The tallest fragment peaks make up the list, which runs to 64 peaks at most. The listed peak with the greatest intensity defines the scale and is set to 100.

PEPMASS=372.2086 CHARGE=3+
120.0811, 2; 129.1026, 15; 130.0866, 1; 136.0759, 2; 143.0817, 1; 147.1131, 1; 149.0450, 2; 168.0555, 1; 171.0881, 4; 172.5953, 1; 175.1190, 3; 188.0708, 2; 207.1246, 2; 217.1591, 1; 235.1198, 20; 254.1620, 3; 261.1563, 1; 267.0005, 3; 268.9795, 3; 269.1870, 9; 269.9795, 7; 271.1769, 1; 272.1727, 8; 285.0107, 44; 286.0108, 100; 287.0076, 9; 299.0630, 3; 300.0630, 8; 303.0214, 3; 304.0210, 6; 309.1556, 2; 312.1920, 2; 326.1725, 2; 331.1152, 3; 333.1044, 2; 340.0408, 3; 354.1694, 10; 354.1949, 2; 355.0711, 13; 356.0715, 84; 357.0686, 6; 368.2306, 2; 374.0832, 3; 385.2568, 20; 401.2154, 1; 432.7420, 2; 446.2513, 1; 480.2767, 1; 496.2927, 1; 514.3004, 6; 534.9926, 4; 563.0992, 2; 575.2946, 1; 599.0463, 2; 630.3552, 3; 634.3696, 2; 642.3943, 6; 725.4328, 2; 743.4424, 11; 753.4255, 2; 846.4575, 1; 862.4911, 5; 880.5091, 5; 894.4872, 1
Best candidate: HPHTKEPRL (prob. 99%)
Modified residues: none; Calculated monoisotopic mass: 1113.6043 Da; Error: -0.3 ppm; Explained intensity: 19%; Protein: AMSH-like protease (STAMBPL1, Q96FJ0); Residues: 408-416; Measured neutral mass: 1113.604 Da
Fragment annotation: 385.2568 is y3 | 235.1198 is b2 | 743.4424 is y6 | 354.1694 is b3-H2O | 514.3004 is y4 | 642.3943 is y5 | 862.4911 is y7-H2O | 880.5091 is y7 | 207.1246 is a2 | 368.2306 is y3-NH3 | 725.4328 is y6-H2O | 480.2767 is y8-H2O++ | 496.2927 is y4-H2O | 271.1769 is y2-NH3

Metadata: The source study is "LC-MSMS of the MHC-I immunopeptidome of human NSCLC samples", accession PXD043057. Source organism: Homo sapiens. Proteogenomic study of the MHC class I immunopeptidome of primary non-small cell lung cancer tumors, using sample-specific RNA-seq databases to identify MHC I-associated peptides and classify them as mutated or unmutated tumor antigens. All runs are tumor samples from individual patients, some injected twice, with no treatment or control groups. Conditions of this sample: material: lung tumor tissue; clinical group: non-small cell lung carcinoma; extract: MHC class I immunoprecipitation (W6/32), eluted peptides. Digestion enzyme: none used. Instrument for these spectra: orbitrap.